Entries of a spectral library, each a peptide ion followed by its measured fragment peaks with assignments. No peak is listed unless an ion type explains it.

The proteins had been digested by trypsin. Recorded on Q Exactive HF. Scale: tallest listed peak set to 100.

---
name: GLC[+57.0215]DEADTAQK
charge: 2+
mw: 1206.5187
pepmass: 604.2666
mzs: [84.081, 86.097, 101.072, 102.056, 129.102, 130.086, 133.043, 143.118, 147.113, 171.113, 173.092, 200.103, 201.087, 257.158, 258.143, 275.170, 276.066, 331.142, 346.210, 405.108, 447.258, 562.281, 595.264, 633.321, 762.359, 877.392, 1037.410]
intensities: [27, 65, 7, 8, 41, 23, 91, 100, 41, 29, 6, 7, 6, 7, 8, 5, 12, 7, 17, 8, 22, 21, 8, 23, 21, 34, 7]
assignment: ["immonium K-NH3", "immonium L/I", "immonium Q", "immonium E", "y1-H2O", "y1-NH3", "immonium C(cam)", "a2", "y1", "b2", "int(TA)", "int(AQ)", "int(EA)", "y2-H2O", "y2-NH3", "y2", "int(C[+57.0215]D)", "b3", "y3", "int(C[+57.0215]DE)", "y4", "y5", "precursor-H2O++", "y6", "y7", "y8", "y9"]
Est. probability: 0.99

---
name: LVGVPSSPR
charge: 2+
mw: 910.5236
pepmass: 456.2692
mzs: [70.066, 72.081, 86.097, 112.087, 129.102, 129.113, 157.097, 158.092, 169.133, 175.119, 185.091, 185.165, 197.129, 213.159, 255.145, 256.165, 270.181, 272.146, 272.174, 342.176, 446.236, 525.275, 526.262, 543.287, 699.377, 798.443]
intensities: [16, 52, 99, 3, 26, 1, 3, 1, 2, 20, 1, 88, 2, 50, 16, 2, 57, 11, 3, 4, 6, 4, 8, 100, 49, 3]
assignment: ["immonium P", "immonium V", "immonium L/I", "immonium R-NH3", "int(VG-CO)", "immonium R", "int(VG)", "y1-NH3", "int(VP-CO)", "y1", "int(PS)", "a2", "int(VP)", "b2", "y2-NH3", "int(VGV)", "b3", "y5++", "y2", "y3-NH3", "y4", "y5-H2O", "y5-NH3", "y5", "y7", "y8"]
Est. probability: 0.99

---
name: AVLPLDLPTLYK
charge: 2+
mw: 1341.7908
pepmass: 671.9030
mzs: [129.102, 130.086, 136.076, 143.118, 147.113, 171.113, 183.149, 199.108, 201.123, 211.144, 215.139, 229.117, 284.196, 294.181, 310.175, 312.192, 326.171, 439.255, 475.256, 530.308, 621.359, 637.358, 722.443, 734.446, 849.471, 962.555, 1059.608]
intensities: [25, 12, 28, 63, 27, 100, 55, 7, 11, 27, 6, 5, 9, 13, 15, 11, 43, 17, 6, 24, 56, 6, 5, 22, 39, 24, 33]
assignment: ["y1-H2O", "y1-NH3", "immonium Y", "a2", "y1", "b2", "int(LP-CO)", "int(PT)", "int(LD-CO)", "int(LP)", "int(TL)", "int(LD)", "b3", "int(LPT-H2O)", "y2", "int(LPT)", "int(PLD)", "int(LPLD)", "int(PTLY)", "y9++", "y5", "int(PLDLPT)", "b7", "y6", "y7", "y8", "y9"]
Est. probability: 0.99

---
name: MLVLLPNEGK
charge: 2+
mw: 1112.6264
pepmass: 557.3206
mzs: [84.045, 84.081, 86.097, 87.056, 102.055, 104.053, 129.102, 130.086, 147.113, 185.165, 199.180, 204.134, 212.103, 213.160, 217.137, 227.175, 245.131, 315.167, 326.243, 333.176, 341.146, 344.200, 447.219, 526.262, 527.247, 544.272, 657.355, 770.440, 869.512]
intensities: [6, 9, 100, 6, 5, 13, 13, 4, 8, 10, 26, 4, 5, 9, 47, 11, 28, 4, 3, 5, 8, 8, 4, 3, 4, 40, 10, 5, 5]
assignment: ["immonium E-H2O", "immonium K-NH3", "immonium L/I", "immonium N", "immonium E", "immonium M", "y1-H2O", "y1-NH3", "y1", "int(LV-CO)", "int(LL-CO)", "y2", "int(PN)", "int(LV)", "a2", "int(LL)", "b2", "y3-H2O", "int(LVL)", "y3", "int(PNE)", "b3", "y4", "y5-H2O", "y5-NH3", "y5", "y6", "y7", "y8"]
Est. probability: 0.99